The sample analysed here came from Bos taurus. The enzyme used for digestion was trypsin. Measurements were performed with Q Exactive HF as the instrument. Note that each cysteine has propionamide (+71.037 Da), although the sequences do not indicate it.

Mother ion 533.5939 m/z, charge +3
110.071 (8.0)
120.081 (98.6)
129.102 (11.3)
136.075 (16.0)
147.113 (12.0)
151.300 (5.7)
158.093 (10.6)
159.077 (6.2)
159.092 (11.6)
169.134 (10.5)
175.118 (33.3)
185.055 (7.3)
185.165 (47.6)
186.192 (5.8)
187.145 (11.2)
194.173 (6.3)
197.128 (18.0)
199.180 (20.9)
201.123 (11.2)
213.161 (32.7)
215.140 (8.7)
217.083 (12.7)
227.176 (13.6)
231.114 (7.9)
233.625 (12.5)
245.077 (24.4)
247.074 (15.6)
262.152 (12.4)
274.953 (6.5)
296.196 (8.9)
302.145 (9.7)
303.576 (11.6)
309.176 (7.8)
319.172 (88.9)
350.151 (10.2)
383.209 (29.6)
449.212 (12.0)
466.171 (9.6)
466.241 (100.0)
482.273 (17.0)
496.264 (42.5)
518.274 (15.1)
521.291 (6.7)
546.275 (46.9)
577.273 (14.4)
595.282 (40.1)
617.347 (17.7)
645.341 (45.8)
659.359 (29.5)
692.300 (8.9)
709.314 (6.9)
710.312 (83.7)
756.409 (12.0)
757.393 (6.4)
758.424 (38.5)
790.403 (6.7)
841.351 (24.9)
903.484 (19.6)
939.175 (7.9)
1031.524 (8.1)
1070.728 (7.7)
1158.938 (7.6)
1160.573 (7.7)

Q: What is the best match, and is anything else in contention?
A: VPVWYIMDEFGSR - confident, 99%

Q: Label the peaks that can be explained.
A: 175.12 [y1], 262.15 [y2], 319.17 [y3], 466.24 [y4], 233.63 [y4^2+], 595.28 [y5], 710.31 [y6], 841.35 [y7], 197.13 [b2], 296.20 [b3], 482.27 [b4], 645.34 [b5], 758.42 [b6], 158.09 [y1-17], 302.15 [y3-17], 449.21 [y4-17], 577.27 [y5-18], 692.30 [y6-18], 169.13 [a2], 617.35 [a5], 217.08 [internal-DE-28], 245.08 [internal-DE], 247.07 [internal-MD], 350.15 [internal-WY], 383.21 [internal-PVW], 546.28 [internal-PVWY], 659.36 [internal-PVWYI], 120.08 [Imm-F], 136.08 [Imm-Y], 159.09 [Imm-W]

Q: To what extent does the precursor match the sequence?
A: The calculated value is m/z 533.5939, and the resulting error is 0.0 ppm.

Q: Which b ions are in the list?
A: b2, b3, b4, b5 and b6.

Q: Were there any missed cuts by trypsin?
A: Zero.

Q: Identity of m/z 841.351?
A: The identity of the m/z 841.351 peak is y7: the last 7 residues (MDEFGSR), charge 1+.